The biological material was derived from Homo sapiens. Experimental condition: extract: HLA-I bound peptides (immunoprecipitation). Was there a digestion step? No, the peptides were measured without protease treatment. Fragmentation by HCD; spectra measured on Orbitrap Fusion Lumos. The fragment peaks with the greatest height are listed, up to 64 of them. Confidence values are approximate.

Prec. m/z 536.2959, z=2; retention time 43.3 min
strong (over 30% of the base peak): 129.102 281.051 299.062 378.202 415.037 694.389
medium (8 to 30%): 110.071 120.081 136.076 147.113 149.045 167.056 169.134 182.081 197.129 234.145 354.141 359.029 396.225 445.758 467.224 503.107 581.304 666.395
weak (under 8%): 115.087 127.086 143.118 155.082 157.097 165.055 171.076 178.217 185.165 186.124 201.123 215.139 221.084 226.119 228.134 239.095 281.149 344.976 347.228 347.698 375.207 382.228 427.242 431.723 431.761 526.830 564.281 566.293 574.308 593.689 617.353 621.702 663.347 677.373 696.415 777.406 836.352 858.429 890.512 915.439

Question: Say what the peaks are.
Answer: 182.081 y(1), 281.149 y(2), 378.202 y(3), 581.304 b(5), 694.389 b(6), 347.698 b(6)^2, 396.225 b(7)^2, 890.512 b(8), 445.758 b(8)^2, 564.281 b(5)-NH3, 666.395 a(6), 354.141 internal SEH, 467.224 internal SEHI, 110.071 imm. H, 136.076 imm. Y

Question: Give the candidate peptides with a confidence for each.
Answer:
1. KVSEHIPVY (confidence 99%)

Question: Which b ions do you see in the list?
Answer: b5, b6, b7 and b8.

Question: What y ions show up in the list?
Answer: y1, y2 and y3.

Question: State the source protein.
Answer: Selenoprotein P (SELENOP, P49908), residues 106 to 114.